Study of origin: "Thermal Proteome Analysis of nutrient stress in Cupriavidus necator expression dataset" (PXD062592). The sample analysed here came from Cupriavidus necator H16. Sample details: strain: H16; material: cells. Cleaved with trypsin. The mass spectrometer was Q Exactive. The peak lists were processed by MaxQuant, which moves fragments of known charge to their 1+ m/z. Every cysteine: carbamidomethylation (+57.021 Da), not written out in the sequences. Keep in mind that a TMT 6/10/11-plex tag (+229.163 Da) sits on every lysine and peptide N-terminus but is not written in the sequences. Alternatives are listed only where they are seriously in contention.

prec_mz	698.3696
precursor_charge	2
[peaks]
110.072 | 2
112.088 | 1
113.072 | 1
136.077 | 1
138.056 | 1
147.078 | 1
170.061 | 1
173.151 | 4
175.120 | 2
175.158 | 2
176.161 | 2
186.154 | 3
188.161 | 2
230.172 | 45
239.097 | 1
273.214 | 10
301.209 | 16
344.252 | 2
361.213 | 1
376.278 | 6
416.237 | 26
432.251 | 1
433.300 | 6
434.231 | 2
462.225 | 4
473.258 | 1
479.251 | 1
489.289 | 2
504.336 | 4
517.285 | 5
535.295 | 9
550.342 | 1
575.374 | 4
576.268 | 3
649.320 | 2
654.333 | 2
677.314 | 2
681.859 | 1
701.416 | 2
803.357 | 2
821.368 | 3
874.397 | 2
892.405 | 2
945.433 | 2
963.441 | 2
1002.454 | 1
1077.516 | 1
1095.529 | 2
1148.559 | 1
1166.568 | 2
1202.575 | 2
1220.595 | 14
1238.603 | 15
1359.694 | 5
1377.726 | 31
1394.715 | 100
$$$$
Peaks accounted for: [(376.278, "y1"), (433.300, "y2"), (504.336, "y3"), (1095.529, "y8"), (301.209, "b1"), (576.268, "b3"), (677.314, "b4"), (892.405, "b6"), (963.441, "b7"), (701.416, "y5-H2O"), (1077.516, "y8-H2O"), (874.397, "b6-H2O"), (945.433, "b7-H2O"), (1002.454, "b8-H2O"), (273.214, "a1"), (649.320, "a4"), (230.172, "tag ion")]
Leading candidate: ACN(+0.98)TQSAGK
Probability: 0.50
Alternatives: ACN(+0.98)TQASGK, 0.20
These differ by one swap of neighbours.
Precursor neutral mass: 1394.725 Da